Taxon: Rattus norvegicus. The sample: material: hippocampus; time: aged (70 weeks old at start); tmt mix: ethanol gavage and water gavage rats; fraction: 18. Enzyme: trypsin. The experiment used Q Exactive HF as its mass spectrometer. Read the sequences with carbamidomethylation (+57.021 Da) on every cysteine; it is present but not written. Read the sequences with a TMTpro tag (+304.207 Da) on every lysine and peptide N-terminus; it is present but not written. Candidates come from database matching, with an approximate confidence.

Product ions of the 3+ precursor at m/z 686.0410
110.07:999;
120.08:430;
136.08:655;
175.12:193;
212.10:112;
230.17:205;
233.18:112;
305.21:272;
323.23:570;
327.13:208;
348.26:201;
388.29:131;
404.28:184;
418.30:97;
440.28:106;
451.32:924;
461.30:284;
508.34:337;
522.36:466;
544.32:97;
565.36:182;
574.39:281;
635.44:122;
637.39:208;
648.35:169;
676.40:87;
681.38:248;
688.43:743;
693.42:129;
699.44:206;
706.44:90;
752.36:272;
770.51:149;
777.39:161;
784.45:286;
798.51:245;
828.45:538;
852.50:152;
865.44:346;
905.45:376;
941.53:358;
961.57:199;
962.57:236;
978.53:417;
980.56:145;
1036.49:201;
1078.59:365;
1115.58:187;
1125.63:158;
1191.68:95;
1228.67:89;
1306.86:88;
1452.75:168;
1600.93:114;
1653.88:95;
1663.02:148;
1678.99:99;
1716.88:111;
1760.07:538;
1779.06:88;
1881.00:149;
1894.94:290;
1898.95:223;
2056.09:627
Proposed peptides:
#1 DCTALLHLFHAAVQR: 99%
Modified residues: only the fixed ones | Formula: C85[13C]7H147N25[15N]2O24S | Mass error: +0.2 ppm | Share of listed intensity explained: 29% | Taxon: Rattus norvegicus | Measured neutral mass: 2055.101 Da | Order not fixed by the main ion series: D1-A4, A11-Q14
Fragment matches: 110.07 [H immonium]; 120.08 [F immonium]; 175.12 [y1]; 305.21 [cleaved tag]; 544.32 [y5]; 681.38 [y6]; 752.36 [b4]; 828.45 [y7]; 865.44 [b5]; 941.53 [y8]; 978.53 [b6]; 1078.59 [y9]; 1115.58 [b7]; 1191.68 [y10]; 1228.67 [b8]